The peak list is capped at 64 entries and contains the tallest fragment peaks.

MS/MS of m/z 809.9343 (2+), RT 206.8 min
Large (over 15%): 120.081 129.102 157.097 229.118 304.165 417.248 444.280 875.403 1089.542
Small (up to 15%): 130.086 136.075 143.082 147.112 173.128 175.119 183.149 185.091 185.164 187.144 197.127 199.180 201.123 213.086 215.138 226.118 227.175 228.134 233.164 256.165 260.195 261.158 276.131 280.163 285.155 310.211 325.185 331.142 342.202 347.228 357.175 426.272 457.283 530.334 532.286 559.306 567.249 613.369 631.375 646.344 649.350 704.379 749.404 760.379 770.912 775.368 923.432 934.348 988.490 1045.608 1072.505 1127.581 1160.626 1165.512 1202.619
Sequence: [Carbamyl]-IFLITLDNSDPSLK
Assignment confidence: 99%
Modifications: carbamylation on the N-terminus
Formula: C73H119N17O24
Theoretical neutral mass: 1617.8614 Da
Error: -4.5 ppm
Intensity explained: 81%
From protein: Ubiquitin conjugation factor E4 A (UBE4A, Q14139)
Protein positions: 91-104
Observed mass: 1617.854 Da
Interpreted peaks: 120.081 (immonium F), 129.102 (a1), 130.086 (y1-17), 147.112 (y1), 157.097 (b1), 173.128 (int(SL-28)), 185.091 (int(PS)), 187.144 (int(IT-28)), 197.127 (int(IT-18)), 199.180 (int(LI-28)), 201.123 (int(SL)), 213.086 (int(DP)), 215.138 (int(IT)), 227.175 (int(LI)), 229.118 (int(LD)), 233.164 (int(FL-28)), 260.195 (y2), 261.158 (int(FL)), 304.165 (b2), 347.228 (y3), 417.248 (b3), 426.272 (y4-18), 444.280 (y4), 530.334 (b4), 559.306 (y5), 613.369 (b5-18), 631.375 (b5), 646.344 (y6), 649.350 (y12-18^2), 760.379 (y7), 875.403 (y8), 988.490 (y9), 1072.505 (y10-17), 1089.542 (y10), 1202.619 (y11)

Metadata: The origin of the sample is Homo sapiens. Conditions of this sample: run type: fraction series; strain: HEK293; material: cells; dose: 250 µg peptide; fraction: 01. Proteolytic enzyme: trypsin. The experiment used HCD for fragmentation.